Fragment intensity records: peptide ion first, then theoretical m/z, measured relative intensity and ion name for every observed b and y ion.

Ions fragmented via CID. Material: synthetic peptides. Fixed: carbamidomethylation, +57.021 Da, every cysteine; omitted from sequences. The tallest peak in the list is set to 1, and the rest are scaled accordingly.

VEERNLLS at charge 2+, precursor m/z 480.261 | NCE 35
> (219.134,0.06) [y2]
> (229.118,0.05) [b2]
> (358.161,0.19) [b3]
> (371.198,0.16) [b6(2+)]
> (427.740,1.00) [b7(2+)]
> (430.727,0.03) [y7(2+)]
> (514.262,0.03) [b4]
> (602.362,0.01) [y5]
> (628.305,0.02) [b5]
> (731.405,0.10) [y6]
> (741.389,0.25) [b6]
> (854.473,0.11) [b7]
> (860.447,0.01) [y7]

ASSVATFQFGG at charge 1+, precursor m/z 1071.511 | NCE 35
> (408.188,0.07) [y4]
> (416.214,0.03) [b5]
> (517.262,0.05) [b6]
> (555.256,0.18) [y5]
> (656.304,0.24) [y6]
> (664.330,0.21) [b7]
> (727.341,0.29) [y7]
> (792.389,0.42) [b8]
> (826.409,0.11) [y8]
> (913.441,0.14) [y9]
> (939.457,1.00) [b9]
> (996.479,0.33) [b10]

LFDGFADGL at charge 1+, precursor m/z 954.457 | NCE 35
> (304.150,0.02) [y3]
> (375.187,0.06) [y4]
> (376.187,0.07) [b3]
> (433.208,0.11) [b4]
> (522.256,0.07) [y5]
> (579.277,0.09) [y6]
> (580.277,0.31) [b5]
> (651.314,0.34) [b6]
> (694.304,0.27) [y7]
> (766.341,1.00) [b7]
> (823.362,0.41) [b8]
> (841.373,0.14) [y8]

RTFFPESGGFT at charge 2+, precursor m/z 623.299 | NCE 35
> (258.156,0.01) [b2]
> (267.134,0.04) [y2]
> (381.177,0.02) [y4]
> (405.224,0.06) [b3]
> (468.209,0.07) [y5]
> (490.235,0.08) [b9(2+)]
> (552.293,0.53) [b4]
> (563.769,1.00) [b10(2+)]
> (597.251,0.02) [y6]
> (649.346,0.02) [b5]
> (694.304,0.42) [y7]
> (778.388,0.12) [b6]
> (841.373,0.05) [y8]
> (865.420,0.06) [b7]
> (922.442,0.04) [b8]
> (979.463,0.15) [b9]
> (988.441,0.01) [y9]
> (1089.489,0.03) [y10]
> (1126.532,0.08) [b10]

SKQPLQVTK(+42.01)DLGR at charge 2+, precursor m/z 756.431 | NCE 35
> (216.134,0.02) [b2]
> (232.140,0.01) [y2]
> (344.193,0.15) [b3]
> (345.224,0.10) [y3]
> (460.251,0.05) [y4]
> (536.311,0.02) [y9(2+)]
> (554.330,0.03) [b5]
> (584.838,0.06) [y10(2+)]
> (630.357,0.04) [y5]
> (640.864,0.02) [b11(2+)]
> (648.867,0.08) [y11(2+)]
> (682.388,0.03) [b6]
> (712.915,0.02) [y12(2+)]
> (731.405,0.18) [y6]
> (781.457,0.03) [b7]
> (830.473,0.14) [y7]
> (958.532,0.10) [y8]
> (1052.610,0.02) [b9]
> (1071.616,0.04) [y9]
> (1167.637,0.13) [b10]
> (1168.668,1.00) [y10]
> (1280.721,0.03) [b11]
> (1296.727,0.08) [y11]
> (1337.742,0.01) [b12]

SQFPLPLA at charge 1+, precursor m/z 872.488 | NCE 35
> (300.192,0.27) [y3]
> (363.166,0.07) [b3]
> (413.276,0.02) [y4]
> (460.219,0.05) [b4]
> (510.329,1.00) [y5]
> (573.303,0.68) [b5]
> (657.397,0.44) [y6]
> (670.356,0.03) [b6]
> (783.440,0.93) [b7]

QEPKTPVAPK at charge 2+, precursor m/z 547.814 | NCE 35
> (244.166,0.30) [y2]
> (258.108,0.30) [b2]
> (419.263,0.60) [y8(2+)]
> (474.761,0.20) [b9(2+)]
> (511.324,0.20) [y5]
> (837.519,1.00) [y8]
> (851.462,0.10) [b8]
> (948.515,0.10) [b9]

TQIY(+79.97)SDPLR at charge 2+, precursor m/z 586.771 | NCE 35
> (175.119,0.02) [y1]
> (230.114,0.34) [b2]
> (343.198,0.10) [b3]
> (385.256,0.62) [y3]
> (472.218,0.20) [y7(2+)]
> (500.283,0.06) [y4]
> (536.247,0.05) [y8(2+)]
> (673.259,0.01) [b5]
> (788.286,0.33) [b6]
> (830.344,0.55) [y6]
> (943.428,1.00) [y7]
> (998.423,0.04) [b8]

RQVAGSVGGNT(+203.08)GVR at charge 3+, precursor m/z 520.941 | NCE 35
> (175.119,0.08) [y1]
> (228.140,0.01) [b4(2+)]
> (256.651,0.01) [b5(2+)]
> (274.187,0.05) [y2]
> (300.167,0.04) [b6(2+)]
> (318.172,0.02) [y4(2+)]
> (331.209,0.27) [y3]
> (349.701,0.84) [b7(2+)]
> (375.193,0.04) [y5(2+)]
> (378.212,1.00) [b8(2+)]
> (384.235,0.03) [b3]
> (403.704,0.07) [y6(2+)]
> (406.722,0.24) [b9(2+)]
> (432.215,0.33) [y7(2+)]
> (455.272,0.08) [b4]
> (463.744,0.22) [b10(2+)]
> (481.749,0.20) [y8(2+)]
> (512.294,0.67) [b5]
> (553.775,0.01) [y10(2+)]
> (599.326,0.37) [b6]
> (615.807,0.12) [b11(2+)]
> (635.336,0.07) [y4]
> (638.828,0.01) [y12(2+)]
> (644.318,0.02) [b12(2+)]
> (693.852,0.13) [b13(2+)]
> (698.394,0.44) [b7]
> (749.379,0.07) [y5]
> (755.416,0.12) [b8]
> (806.400,0.21) [y6]
> (812.437,0.04) [b9]
> (863.422,0.47) [y7]
> (926.480,0.01) [b10]
> (1049.522,0.01) [y9]

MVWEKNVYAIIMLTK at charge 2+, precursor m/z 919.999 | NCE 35
> (248.160,0.02) [y2]
> (361.245,0.18) [y3]
> (395.249,0.03) [y7(2+)]
> (417.195,0.07) [b3]
> (444.226,0.03) [b7(2+)]
> (492.285,0.16) [y4]
> (525.758,0.02) [b8(2+)]
> (526.315,0.01) [y9(2+)]
> (546.238,0.19) [b4]
> (561.276,0.05) [b9(2+)]
> (583.336,0.03) [y10(2+)]
> (605.369,0.15) [y5]
> (617.818,0.17) [b10(2+)]
> (647.384,0.07) [y11(2+)]
> (674.333,0.28) [b5]
> (674.360,0.02) [b11(2+)]
> (711.905,0.15) [y12(2+)]
> (718.453,1.00) [y6]
> (739.880,0.07) [b12(2+)]
> (788.376,0.18) [b6]
> (789.490,0.50) [y7]
> (796.422,0.17) [b13(2+)]
> (804.945,0.96) [y13(2+)]
> (846.946,0.12) [b14(2+)]
> (854.479,0.14) [y14(2+)]
> (887.444,0.77) [b7]
> (952.554,0.47) [y8]
> (1050.508,0.22) [b8]
> (1051.622,0.22) [y9]
> (1121.545,0.47) [b9]
> (1165.665,0.83) [y10]
> (1234.629,0.20) [b10]
> (1293.760,0.32) [y11]
> (1347.713,0.12) [b11]
> (1422.802,0.14) [y12]
> (1478.753,0.12) [b12]
> (1591.838,0.10) [b13]
> (1608.882,0.07) [y13]
> (1692.885,0.04) [b14]

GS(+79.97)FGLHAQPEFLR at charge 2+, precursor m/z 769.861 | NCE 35
> (288.203,0.04) [y2]
> (340.134,0.02) [b6(2+)]
> (372.096,0.05) [b3]
> (395.216,0.15) [y6(2+)]
> (429.117,0.29) [b4]
> (430.735,0.13) [y7(2+)]
> (435.271,0.17) [y3]
> (439.681,0.11) [b8(2+)]
> (488.208,0.03) [b9(2+)]
> (499.264,0.41) [y8(2+)]
> (542.201,0.03) [b5]
> (552.729,0.04) [b10(2+)]
> (555.806,0.07) [y9(2+)]
> (564.314,0.05) [y4]
> (584.317,0.26) [y10(2+)]
> (626.263,0.01) [b11(2+)]
> (657.851,1.00) [y11(2+)]
> (661.367,0.84) [y5]
> (679.260,0.08) [b6]
> (682.805,0.04) [b12(2+)]
> (741.350,0.44) [y12(2+)]
> (750.297,0.20) [b7]
> (789.425,0.27) [y6]
> (860.462,0.42) [y7]
> (878.356,0.21) [b8]
> (975.408,0.02) [b9]
> (997.521,0.23) [y8]
> (1104.451,0.03) [b10]
> (1110.605,0.26) [y9]
> (1167.627,0.03) [y10]
> (1364.604,0.07) [b12]

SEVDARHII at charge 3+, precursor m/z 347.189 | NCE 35
> (132.102,0.05) [y1]
> (217.082,0.27) [b2]
> (269.677,0.39) [y4(2+)]
> (305.195,1.00) [y5(2+)]
> (316.150,0.05) [b3]
> (329.661,0.14) [b6(2+)]
> (362.709,0.05) [y6(2+)]
> (398.191,0.02) [b7(2+)]
> (412.243,0.69) [y7(2+)]
> (431.177,0.24) [b4]
> (454.733,0.06) [b8(2+)]
> (476.764,0.08) [y8(2+)]
> (609.383,0.02) [y5]

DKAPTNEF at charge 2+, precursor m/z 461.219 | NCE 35
> (166.086,0.27) [y1]
> (244.129,0.52) [b2]
> (295.129,0.09) [y2]
> (314.158,0.04) [b6(2+)]
> (315.166,0.44) [b3]
> (378.680,0.37) [b7(2+)]
> (403.706,0.16) [y7(2+)]
> (409.172,0.29) [y3]
> (412.219,0.16) [b4]
> (510.219,0.06) [y4]
> (513.267,0.14) [b5]
> (607.272,0.69) [y5]
> (627.310,0.18) [b6]
> (678.309,1.00) [y6]
> (756.352,0.78) [b7]